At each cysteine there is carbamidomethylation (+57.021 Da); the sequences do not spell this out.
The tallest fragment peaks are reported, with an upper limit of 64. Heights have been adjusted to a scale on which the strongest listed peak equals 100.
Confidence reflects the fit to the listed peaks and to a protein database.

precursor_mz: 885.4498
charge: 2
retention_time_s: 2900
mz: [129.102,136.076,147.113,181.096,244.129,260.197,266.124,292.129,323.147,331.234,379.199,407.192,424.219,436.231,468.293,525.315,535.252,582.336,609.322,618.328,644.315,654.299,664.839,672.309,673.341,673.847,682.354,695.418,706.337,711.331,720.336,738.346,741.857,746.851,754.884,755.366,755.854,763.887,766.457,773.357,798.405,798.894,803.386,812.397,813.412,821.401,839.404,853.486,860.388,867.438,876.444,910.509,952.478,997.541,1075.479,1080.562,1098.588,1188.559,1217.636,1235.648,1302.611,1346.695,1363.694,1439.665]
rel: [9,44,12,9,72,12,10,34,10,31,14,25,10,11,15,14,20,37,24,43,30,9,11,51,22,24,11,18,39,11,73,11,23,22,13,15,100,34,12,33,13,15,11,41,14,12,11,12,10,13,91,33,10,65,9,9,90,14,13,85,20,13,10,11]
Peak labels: 147.113 (y1 +K) | 260.197 (y2 +I) | 331.234 (y3 +A) | 468.293 (y4 +H) | 525.315 (y5 +G) | 582.336 (y6 +G) | 695.418 (y7 +L) | 766.457 (y8 +A) | 853.486 (y9 +S) | 910.509 (y10 +G) | 997.541 (y11 +S) | 1098.588 (y12 +T) | 1235.648 (y13 +H) | 618.328 (y13++) | 1363.694 (y14 +Q) | 682.354 (y14++) | 763.887 (y15++ +Y) | 244.129 (b3 +SGV) | 407.192 (b4 +Y) | 535.252 (b5 +Q) | 672.309 (b6 +H) | 773.357 (b7 +T) | 860.388 (b8 +S) | 1075.479 (b11 +GSA) | 1188.559 (b12 +L) | 1302.611 (b14 +GG) | 1439.665 (b15 +H) | 720.336 (b15++) | 755.854 (b16++ +A) | 812.397 (b17++ +I) | 129.102 (y1-H2O) | 1217.636 (y13-H2O) | 609.322 (y13-H2O++) | 673.847 (y14-NH3++) | 754.884 (y15-H2O++) | 654.299 (b6-H2O) | 711.331 (b15-H2O++) | 746.851 (b16-H2O++) | 803.386 (b17-H2O++) | 379.199 (a4) | 644.315 (a6) | 876.444 (prec-H2O++) | 266.124 (QH internal) | 292.129 (YQ internal) | 323.147 (GGHA internal) | 136.076 (immonium Y)
First choice: SGVYQHTSGSALGGHAIK 0.99
PTMs: none; Error: -0.3 ppm; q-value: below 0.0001; Source protein: Peptidase C1A papain C-terminal domain-containing protein (NEMVEDRAFT_v1g191860, A7SNX0); Protein positions: 187-204; Species: Nematostella vectensis; Observed mass: 1768.885 Da

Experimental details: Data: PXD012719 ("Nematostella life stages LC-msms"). The specimen is from Nematostella vectensis. enzyme=trypsin. Fragment spectra were generated by HCD and measured on Q Exactive.